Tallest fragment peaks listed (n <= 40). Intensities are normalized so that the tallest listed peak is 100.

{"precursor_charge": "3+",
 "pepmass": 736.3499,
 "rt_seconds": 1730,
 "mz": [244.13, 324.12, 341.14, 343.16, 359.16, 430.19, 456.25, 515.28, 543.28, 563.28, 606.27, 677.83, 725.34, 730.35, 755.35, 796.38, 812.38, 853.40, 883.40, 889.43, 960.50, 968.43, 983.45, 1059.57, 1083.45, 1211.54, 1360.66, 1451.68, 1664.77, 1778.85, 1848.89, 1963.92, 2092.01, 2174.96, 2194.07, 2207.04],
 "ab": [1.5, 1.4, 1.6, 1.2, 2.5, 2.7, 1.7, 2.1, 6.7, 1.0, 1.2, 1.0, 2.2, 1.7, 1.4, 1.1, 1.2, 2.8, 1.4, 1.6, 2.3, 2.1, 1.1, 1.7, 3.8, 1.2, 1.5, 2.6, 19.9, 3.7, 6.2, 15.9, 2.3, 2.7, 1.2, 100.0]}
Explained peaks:
y5	725.34
y6	796.38
y7	853.40
y8	968.43
y9	1083.45
y10	1211.54
y10++	606.27
y14	1664.77
y15++	889.43
y16	1848.89
y17	1963.92
y18	2092.01
b2	244.13
b3	359.16
b4	430.19
b5	543.28
b7	755.35
b8	883.40
b12++	677.83
b3-H2O	341.14
a5	515.28
precursor-H2O+++	730.35
precursor	2207.04
Rank 1: DKDALPDQLKDDGAYC[Carbamidomethyl]QVR (confidence 0.99)
Mods: carbamidomethylation on C16
Theoretical neutral mass: 2206.0324 Da
Precursor error: -2.1 ppm
Backbone bonds with an ion: 13 of 18
Neutral mass: 2206.028 Da

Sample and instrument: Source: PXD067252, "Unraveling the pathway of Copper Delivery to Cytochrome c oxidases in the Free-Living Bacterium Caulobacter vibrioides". Sample: Caulobacter vibrioides NA1000. Experimental condition: strain: NA1000; material: whole cells. enzyme=trypsin. Run on timsTOF Pro.